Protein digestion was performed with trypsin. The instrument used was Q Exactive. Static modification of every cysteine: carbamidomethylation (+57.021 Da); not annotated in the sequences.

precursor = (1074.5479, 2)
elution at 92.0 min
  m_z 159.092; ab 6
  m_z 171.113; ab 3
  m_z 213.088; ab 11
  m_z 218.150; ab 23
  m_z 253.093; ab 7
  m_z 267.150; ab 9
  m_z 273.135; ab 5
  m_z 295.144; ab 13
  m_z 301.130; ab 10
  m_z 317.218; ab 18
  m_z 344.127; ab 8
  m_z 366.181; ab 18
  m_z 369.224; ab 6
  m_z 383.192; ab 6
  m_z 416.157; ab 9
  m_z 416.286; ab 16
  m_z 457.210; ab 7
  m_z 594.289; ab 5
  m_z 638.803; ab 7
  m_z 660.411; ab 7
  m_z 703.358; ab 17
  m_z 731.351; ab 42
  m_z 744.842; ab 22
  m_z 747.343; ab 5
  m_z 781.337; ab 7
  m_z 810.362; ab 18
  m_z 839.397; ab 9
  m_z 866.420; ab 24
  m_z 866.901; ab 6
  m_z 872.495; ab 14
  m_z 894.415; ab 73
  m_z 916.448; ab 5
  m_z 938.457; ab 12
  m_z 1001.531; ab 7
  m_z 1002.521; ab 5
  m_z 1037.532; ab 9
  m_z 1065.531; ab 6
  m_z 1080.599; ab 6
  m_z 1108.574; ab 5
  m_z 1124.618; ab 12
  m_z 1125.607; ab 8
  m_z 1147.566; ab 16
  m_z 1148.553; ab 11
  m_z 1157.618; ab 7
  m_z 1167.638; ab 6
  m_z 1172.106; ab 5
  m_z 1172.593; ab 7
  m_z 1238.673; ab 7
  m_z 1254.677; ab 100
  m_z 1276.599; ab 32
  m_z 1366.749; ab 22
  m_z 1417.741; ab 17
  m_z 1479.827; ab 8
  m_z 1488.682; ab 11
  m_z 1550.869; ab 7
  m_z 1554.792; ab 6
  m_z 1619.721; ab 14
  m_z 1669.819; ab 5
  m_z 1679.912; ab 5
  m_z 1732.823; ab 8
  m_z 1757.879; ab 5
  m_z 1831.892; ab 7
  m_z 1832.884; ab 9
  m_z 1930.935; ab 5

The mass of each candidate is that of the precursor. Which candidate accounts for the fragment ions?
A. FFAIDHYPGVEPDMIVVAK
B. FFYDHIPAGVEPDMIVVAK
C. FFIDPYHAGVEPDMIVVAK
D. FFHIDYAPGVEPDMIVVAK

It is A, FFAIDHYPGVEPDMIVVAK. A count of matched b and y ions gives 28 for A, 20 for B, 20 for C and 22 for D.

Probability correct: 99%
Matched peaks:
internal VA	171.113
internal PD	213.088
y2	218.150
internal DH	253.093
a2	267.150
internal HY-CO	273.135
b2	295.144
internal HY	301.130
y3	317.218
internal PDM	344.127
b3	366.181
internal PGVE	383.192
internal DHY	416.157
y4	416.286
internal PDMI	457.210
b5	594.289
b11 2+	638.803
y6	660.411
a6	703.358
b6	731.351
b13 2+	744.842
b14 2+	810.362
a7	866.420
b15 2+	866.901
y8	872.495
b7	894.415
b16 2+	916.448
y9	1001.531
parent-H2O 2+	1065.531
b10	1147.566
y11	1157.618
y12	1254.677
b11	1276.599
y13	1417.741
b13	1488.682
y14	1554.792
b14	1619.721
y15	1669.819
b15	1732.823
b16	1831.892
b16 M+1	1832.884
b17	1930.935